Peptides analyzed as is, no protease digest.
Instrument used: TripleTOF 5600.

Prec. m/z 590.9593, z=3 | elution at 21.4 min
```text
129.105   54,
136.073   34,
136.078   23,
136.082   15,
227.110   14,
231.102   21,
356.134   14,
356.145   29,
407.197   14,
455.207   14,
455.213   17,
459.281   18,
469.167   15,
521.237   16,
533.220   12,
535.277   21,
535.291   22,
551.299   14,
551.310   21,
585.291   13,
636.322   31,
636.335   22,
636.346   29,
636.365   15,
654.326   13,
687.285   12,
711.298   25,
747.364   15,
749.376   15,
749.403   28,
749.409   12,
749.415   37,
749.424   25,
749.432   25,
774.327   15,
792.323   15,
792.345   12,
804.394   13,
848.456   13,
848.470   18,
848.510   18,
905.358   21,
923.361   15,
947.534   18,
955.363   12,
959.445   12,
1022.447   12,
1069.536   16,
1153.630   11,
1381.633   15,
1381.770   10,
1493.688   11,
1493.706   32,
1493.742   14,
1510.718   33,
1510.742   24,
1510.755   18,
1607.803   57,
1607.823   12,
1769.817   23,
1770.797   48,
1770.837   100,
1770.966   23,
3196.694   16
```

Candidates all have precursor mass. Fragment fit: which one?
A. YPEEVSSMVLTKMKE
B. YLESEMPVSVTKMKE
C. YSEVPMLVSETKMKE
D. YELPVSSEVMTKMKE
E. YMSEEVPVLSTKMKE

A; YPEEVSSMVLTKMKE.

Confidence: high, 99%
Fragment annotation: 136.078: imm. Y | 356.145: internal PEE | 407.197: y3 | 455.213: internal PEEV | 535.291: y4 | 585.291: parent-NH3+++ | 636.335: y5 | 687.285: b6-H2O | 747.364: y13-NH3++ | 749.424: y6 | 774.327: b7-H2O | 792.345: b7 | 804.394: y14++ | 905.358: b8-H2O | 1022.447: b9 | 1493.706: y13-NH3 | 1510.755: y13 | 1607.803: y14